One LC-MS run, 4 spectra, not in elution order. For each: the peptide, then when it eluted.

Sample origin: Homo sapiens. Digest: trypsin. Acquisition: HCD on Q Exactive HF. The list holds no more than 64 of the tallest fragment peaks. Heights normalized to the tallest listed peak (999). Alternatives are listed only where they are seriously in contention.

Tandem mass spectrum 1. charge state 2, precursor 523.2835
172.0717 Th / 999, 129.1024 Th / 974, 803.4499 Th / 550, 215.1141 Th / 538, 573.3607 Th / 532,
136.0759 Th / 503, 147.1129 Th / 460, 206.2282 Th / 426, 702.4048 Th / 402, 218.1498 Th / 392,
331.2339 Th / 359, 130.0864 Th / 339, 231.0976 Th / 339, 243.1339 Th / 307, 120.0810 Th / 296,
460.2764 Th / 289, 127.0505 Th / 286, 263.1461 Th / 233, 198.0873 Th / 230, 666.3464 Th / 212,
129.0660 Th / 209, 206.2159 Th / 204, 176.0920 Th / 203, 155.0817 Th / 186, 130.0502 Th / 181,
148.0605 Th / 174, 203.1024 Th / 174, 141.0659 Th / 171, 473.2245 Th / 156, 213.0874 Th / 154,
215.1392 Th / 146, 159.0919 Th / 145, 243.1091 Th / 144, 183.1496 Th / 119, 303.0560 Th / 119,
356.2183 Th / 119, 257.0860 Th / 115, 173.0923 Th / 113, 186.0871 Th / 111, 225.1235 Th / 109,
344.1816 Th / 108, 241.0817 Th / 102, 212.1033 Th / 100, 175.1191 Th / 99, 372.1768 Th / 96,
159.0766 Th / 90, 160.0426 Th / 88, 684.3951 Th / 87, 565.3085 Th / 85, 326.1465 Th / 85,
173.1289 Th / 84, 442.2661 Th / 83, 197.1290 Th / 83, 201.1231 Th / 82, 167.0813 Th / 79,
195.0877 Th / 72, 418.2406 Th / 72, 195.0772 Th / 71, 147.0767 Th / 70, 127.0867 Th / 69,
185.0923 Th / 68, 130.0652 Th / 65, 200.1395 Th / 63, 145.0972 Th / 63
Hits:
- GGGATEIELAK (high, 99%)
Marked peaks:
172.0717 Th / 999 [b3], 129.1024 Th / 974 [y1-H2O], 803.4499 Th / 550 [y7], 215.1141 Th / 538 [a4], 573.3607 Th / 532 [y5],
136.0759 Th / 503 [unknown], 147.1129 Th / 460 [y1], 206.2282 Th / 426 [unknown], 702.4048 Th / 402 [y6], 218.1498 Th / 392 [y2],
331.2339 Th / 359 [y3], 130.0864 Th / 339 [y1-NH3], 231.0976 Th / 339 [unknown], 243.1339 Th / 307 [unknown], 120.0810 Th / 296 [unknown],
460.2764 Th / 289 [y4], 127.0505 Th / 286 [unknown], 263.1461 Th / 233 [unknown], 198.0873 Th / 230 [unknown], 666.3464 Th / 212 [unknown],
129.0660 Th / 209 [unknown], 206.2159 Th / 204 [unknown], 176.0920 Th / 203 [unknown], 155.0817 Th / 186 [unknown], 130.0502 Th / 181 [unknown],
148.0605 Th / 174 [unknown], 203.1024 Th / 174 [unknown], 141.0659 Th / 171 [unknown], 473.2245 Th / 156 [internal-TEIE], 213.0874 Th / 154 [unknown],
215.1392 Th / 146 [unknown], 159.0919 Th / 145 [unknown], 243.1091 Th / 144 [b4], 183.1496 Th / 119 [unknown], 303.0560 Th / 119 [unknown],
356.2183 Th / 119 [internal-IEL], 257.0860 Th / 115 [unknown], 173.0923 Th / 113 [unknown], 186.0871 Th / 111 [internal-GGA], 225.1235 Th / 109 [unknown],
344.1816 Th / 108 [internal-TEI], 241.0817 Th / 102 [unknown], 212.1033 Th / 100 [unknown], 175.1191 Th / 99 [unknown], 372.1768 Th / 96 [internal-EIE],
159.0766 Th / 90 [unknown], 160.0426 Th / 88 [unknown], 684.3951 Th / 87 [y6-H2O], 565.3085 Th / 85 [unknown], 326.1465 Th / 85 [b5-H2O],
173.1289 Th / 84 [unknown], 442.2661 Th / 83 [y4-H2O], 197.1290 Th / 83 [unknown], 201.1231 Th / 82 [y2-NH3], 167.0813 Th / 79 [unknown],
195.0877 Th / 72 [unknown], 418.2406 Th / 72 [unknown], 195.0772 Th / 71 [unknown], 147.0767 Th / 70 [unknown], 127.0867 Th / 69 [unknown],
185.0923 Th / 68 [unknown], 130.0652 Th / 65 [unknown], 200.1395 Th / 63 [y2-H2O], 145.0972 Th / 63 [unknown]
Recorded at 28.9 min

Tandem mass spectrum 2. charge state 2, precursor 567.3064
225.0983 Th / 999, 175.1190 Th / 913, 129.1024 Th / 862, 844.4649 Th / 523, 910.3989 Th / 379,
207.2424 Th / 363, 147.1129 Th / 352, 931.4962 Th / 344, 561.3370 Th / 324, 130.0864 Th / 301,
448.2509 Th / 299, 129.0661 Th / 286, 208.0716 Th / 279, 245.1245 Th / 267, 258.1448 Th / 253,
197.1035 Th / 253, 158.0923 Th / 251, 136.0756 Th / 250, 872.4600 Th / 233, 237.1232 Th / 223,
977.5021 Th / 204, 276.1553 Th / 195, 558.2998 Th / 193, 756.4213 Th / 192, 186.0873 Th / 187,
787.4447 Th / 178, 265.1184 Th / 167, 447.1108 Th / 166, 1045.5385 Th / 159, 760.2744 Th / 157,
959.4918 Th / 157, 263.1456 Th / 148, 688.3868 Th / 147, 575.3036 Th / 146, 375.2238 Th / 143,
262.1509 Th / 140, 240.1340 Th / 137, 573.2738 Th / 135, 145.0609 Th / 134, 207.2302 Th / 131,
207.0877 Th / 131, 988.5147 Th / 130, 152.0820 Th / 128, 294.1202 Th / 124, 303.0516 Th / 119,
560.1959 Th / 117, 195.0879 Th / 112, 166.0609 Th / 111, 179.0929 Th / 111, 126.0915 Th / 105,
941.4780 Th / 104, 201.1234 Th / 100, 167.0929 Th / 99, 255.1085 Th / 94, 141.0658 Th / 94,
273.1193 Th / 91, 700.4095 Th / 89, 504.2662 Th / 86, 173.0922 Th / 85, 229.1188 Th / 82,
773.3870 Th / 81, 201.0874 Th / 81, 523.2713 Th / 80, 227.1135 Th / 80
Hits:
- AGGSGSRISVSR (high, 99%)
Marked peaks:
225.0983 Th / 999 [unknown], 175.1190 Th / 913 [y1], 129.1024 Th / 862 [unknown], 844.4649 Th / 523 [y8-NH3], 910.3989 Th / 379 [unknown],
207.2424 Th / 363 [unknown], 147.1129 Th / 352 [unknown], 931.4962 Th / 344 [y9-NH3], 561.3370 Th / 324 [y5], 130.0864 Th / 301 [unknown],
448.2509 Th / 299 [y4], 129.0661 Th / 286 [b2], 208.0716 Th / 279 [unknown], 245.1245 Th / 267 [y2-NH3], 258.1448 Th / 253 [unknown],
197.1035 Th / 253 [unknown], 158.0923 Th / 251 [a3], 136.0756 Th / 250 [unknown], 872.4600 Th / 233 [b10], 237.1232 Th / 223 [unknown],
977.5021 Th / 204 [unknown], 276.1553 Th / 195 [unknown], 558.2998 Th / 193 [precursor-H2O++], 756.4213 Th / 192 [unknown], 186.0873 Th / 187 [b3],
787.4447 Th / 178 [y7-NH3], 265.1184 Th / 167 [unknown], 447.1108 Th / 166 [unknown], 1045.5385 Th / 159 [y11-NH3], 760.2744 Th / 157 [unknown],
959.4918 Th / 157 [b11], 263.1456 Th / 148 [unknown], 688.3868 Th / 147 [unknown], 575.3036 Th / 146 [unknown], 375.2238 Th / 143 [unknown],
262.1509 Th / 140 [y2], 240.1340 Th / 137 [unknown], 573.2738 Th / 135 [b7], 145.0609 Th / 134 [unknown], 207.2302 Th / 131 [unknown],
207.0877 Th / 131 [unknown], 988.5147 Th / 130 [y10-NH3], 152.0820 Th / 128 [unknown], 294.1202 Th / 124 [unknown], 303.0516 Th / 119 [unknown],
560.1959 Th / 117 [unknown], 195.0879 Th / 112 [unknown], 166.0609 Th / 111 [unknown], 179.0929 Th / 111 [unknown], 126.0915 Th / 105 [unknown],
941.4780 Th / 104 [b11-H2O], 201.1234 Th / 100 [unknown], 167.0929 Th / 99 [unknown], 255.1085 Th / 94 [b4-H2O], 141.0658 Th / 94 [unknown],
273.1193 Th / 91 [b4], 700.4095 Th / 89 [y6-NH3], 504.2662 Th / 86 [unknown], 173.0922 Th / 85 [unknown], 229.1188 Th / 82 [unknown],
773.3870 Th / 81 [b9], 201.0874 Th / 81 [unknown], 523.2713 Th / 80 [y11-NH3++], 227.1135 Th / 80 [unknown]
Recorded at 17.3 min

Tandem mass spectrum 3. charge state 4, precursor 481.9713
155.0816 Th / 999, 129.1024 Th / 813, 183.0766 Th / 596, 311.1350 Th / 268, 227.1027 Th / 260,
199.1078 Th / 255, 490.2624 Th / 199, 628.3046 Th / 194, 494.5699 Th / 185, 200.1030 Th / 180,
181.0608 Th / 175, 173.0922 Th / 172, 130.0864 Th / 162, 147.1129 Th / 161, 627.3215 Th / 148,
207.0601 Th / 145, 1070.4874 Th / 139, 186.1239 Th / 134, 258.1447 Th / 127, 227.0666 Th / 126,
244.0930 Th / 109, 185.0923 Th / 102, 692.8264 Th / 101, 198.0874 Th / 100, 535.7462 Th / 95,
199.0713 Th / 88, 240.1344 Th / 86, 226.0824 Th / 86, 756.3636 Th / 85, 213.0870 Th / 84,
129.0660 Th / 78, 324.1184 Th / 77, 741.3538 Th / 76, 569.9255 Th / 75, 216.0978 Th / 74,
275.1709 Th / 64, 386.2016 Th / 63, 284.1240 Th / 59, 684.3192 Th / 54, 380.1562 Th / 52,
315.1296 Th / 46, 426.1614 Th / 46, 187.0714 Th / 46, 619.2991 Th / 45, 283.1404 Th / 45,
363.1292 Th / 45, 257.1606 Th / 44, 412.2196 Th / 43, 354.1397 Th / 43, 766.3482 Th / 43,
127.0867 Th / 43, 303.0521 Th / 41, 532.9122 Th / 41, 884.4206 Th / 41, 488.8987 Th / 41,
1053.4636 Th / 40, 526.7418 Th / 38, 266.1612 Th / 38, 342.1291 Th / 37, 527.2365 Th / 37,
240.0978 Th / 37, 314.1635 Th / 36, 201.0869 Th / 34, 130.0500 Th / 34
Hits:
- EAQDPEGKGEQEHSQQK (high, 99%)
Marked peaks:
155.0816 Th / 999 [unknown], 129.1024 Th / 813 [y1-H2O], 183.0766 Th / 596 [b2-H2O], 311.1350 Th / 268 [b3-H2O], 227.1027 Th / 260 [internal-PE],
199.1078 Th / 255 [internal-PE-CO], 490.2624 Th / 199 [y4], 628.3046 Th / 194 [y11++], 494.5699 Th / 185 [y13+++], 200.1030 Th / 180 [internal-AQ],
181.0608 Th / 175 [unknown], 173.0922 Th / 172 [a2], 130.0864 Th / 162 [y1-NH3], 147.1129 Th / 161 [y1], 627.3215 Th / 148 [y5],
207.0601 Th / 145 [unknown], 1070.4874 Th / 139 [y9], 186.1239 Th / 134 [internal-GK], 258.1447 Th / 127 [y2-NH3], 227.0666 Th / 126 [unknown],
244.0930 Th / 109 [internal-QD], 185.0923 Th / 102 [internal-DP-CO], 692.8264 Th / 101 [y12++], 198.0874 Th / 100 [internal-SQ-H2O], 535.7462 Th / 95 [y9++],
199.0713 Th / 88 [unknown], 240.1344 Th / 86 [unknown], 226.0824 Th / 86 [unknown], 756.3636 Th / 85 [y6], 213.0870 Th / 84 [internal-DP],
129.0660 Th / 78 [unknown], 324.1184 Th / 77 [internal-DPE-H2O], 741.3538 Th / 76 [y13++], 569.9255 Th / 75 [unknown], 216.0978 Th / 74 [internal-SQ],
275.1709 Th / 64 [y2], 386.2016 Th / 63 [y3-NH3], 284.1240 Th / 59 [internal-PEG], 684.3192 Th / 54 [y12-NH3++], 380.1562 Th / 52 [unknown],
315.1296 Th / 46 [internal-AQD], 426.1614 Th / 46 [b4-H2O], 187.0714 Th / 46 [internal-EG], 619.2991 Th / 45 [y11-H2O++], 283.1404 Th / 45 [unknown],
363.1292 Th / 45 [unknown], 257.1606 Th / 44 [y2-H2O], 412.2196 Th / 43 [internal-PEGK], 354.1397 Th / 43 [internal-EHS], 766.3482 Th / 43 [unknown],
127.0867 Th / 43 [unknown], 303.0521 Th / 41 [unknown], 532.9122 Th / 41 [y14+++], 884.4206 Th / 41 [y7], 488.8987 Th / 41 [unknown],
1053.4636 Th / 40 [y9-NH3], 526.7418 Th / 38 [y9-H2O++], 266.1612 Th / 38 [unknown], 342.1291 Th / 37 [internal-DPE], 527.2365 Th / 37 [y9-NH3++],
240.0978 Th / 37 [unknown], 314.1635 Th / 36 [y5++], 201.0869 Th / 34 [b2], 130.0500 Th / 34 [unknown]
Recorded at 15.4 min

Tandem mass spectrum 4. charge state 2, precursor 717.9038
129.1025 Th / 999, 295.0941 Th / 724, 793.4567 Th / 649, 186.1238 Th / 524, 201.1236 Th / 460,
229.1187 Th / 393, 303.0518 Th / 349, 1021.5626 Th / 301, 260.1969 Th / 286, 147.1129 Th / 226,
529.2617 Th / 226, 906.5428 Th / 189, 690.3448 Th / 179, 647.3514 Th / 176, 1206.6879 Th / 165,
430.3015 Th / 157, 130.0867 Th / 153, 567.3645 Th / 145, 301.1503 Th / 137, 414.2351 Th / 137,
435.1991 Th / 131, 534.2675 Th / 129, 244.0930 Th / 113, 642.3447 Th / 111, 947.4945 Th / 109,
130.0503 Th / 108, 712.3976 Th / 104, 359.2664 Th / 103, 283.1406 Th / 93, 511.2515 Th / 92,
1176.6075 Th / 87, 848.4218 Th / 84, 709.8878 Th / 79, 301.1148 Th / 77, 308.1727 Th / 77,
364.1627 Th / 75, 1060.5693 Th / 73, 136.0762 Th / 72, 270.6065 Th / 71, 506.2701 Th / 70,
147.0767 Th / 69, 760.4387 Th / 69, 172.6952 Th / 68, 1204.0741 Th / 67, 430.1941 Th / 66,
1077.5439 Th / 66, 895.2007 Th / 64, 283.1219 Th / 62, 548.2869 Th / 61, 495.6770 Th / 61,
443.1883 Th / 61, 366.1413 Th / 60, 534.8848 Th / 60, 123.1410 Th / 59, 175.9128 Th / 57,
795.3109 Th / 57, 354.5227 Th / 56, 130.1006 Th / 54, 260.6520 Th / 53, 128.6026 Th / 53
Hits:
- VEGKDLPEHAVLK (high, 99%)
Marked peaks:
129.1025 Th / 999 [y1-H2O], 295.0941 Th / 724 [unknown], 793.4567 Th / 649 [y7], 186.1238 Th / 524 [unknown], 201.1236 Th / 460 [a2],
229.1187 Th / 393 [b2], 303.0518 Th / 349 [unknown], 1021.5626 Th / 301 [y9], 260.1969 Th / 286 [y2], 147.1129 Th / 226 [y1],
529.2617 Th / 226 [b5], 906.5428 Th / 189 [y8], 690.3448 Th / 179 [unknown], 647.3514 Th / 176 [internal-PEHAVL], 1206.6879 Th / 165 [y11],
430.3015 Th / 157 [y4], 130.0867 Th / 153 [y1-NH3], 567.3645 Th / 145 [y5], 301.1503 Th / 137 [internal-GKD], 414.2351 Th / 137 [b4],
435.1991 Th / 131 [internal-PEHA], 534.2675 Th / 129 [internal-PEHAV], 244.0930 Th / 113 [unknown], 642.3447 Th / 111 [b6], 947.4945 Th / 109 [unknown],
130.0503 Th / 108 [unknown], 712.3976 Th / 104 [unknown], 359.2664 Th / 103 [y3], 283.1406 Th / 93 [unknown], 511.2515 Th / 92 [b5-H2O],
1176.6075 Th / 87 [unknown], 848.4218 Th / 84 [unknown], 709.8878 Th / 79 [unknown], 301.1148 Th / 77 [unknown], 308.1727 Th / 77 [internal-HAV],
364.1627 Th / 75 [internal-PEH], 1060.5693 Th / 73 [unknown], 136.0762 Th / 72 [unknown], 270.6065 Th / 71 [unknown], 506.2701 Th / 70 [unknown],
147.0767 Th / 69 [unknown], 760.4387 Th / 69 [unknown], 172.6952 Th / 68 [unknown], 1204.0741 Th / 67 [unknown], 430.1941 Th / 66 [internal-EGKD],
1077.5439 Th / 66 [unknown], 895.2007 Th / 64 [unknown], 283.1219 Th / 62 [unknown], 548.2869 Th / 61 [unknown], 495.6770 Th / 61 [unknown],
443.1883 Th / 61 [unknown], 366.1413 Th / 60 [unknown], 534.8848 Th / 60 [unknown], 123.1410 Th / 59 [unknown], 175.9128 Th / 57 [unknown],
795.3109 Th / 57 [unknown], 354.5227 Th / 56 [unknown], 130.1006 Th / 54 [unknown], 260.6520 Th / 53 [unknown], 128.6026 Th / 53 [unknown]
Recorded at 24.2 min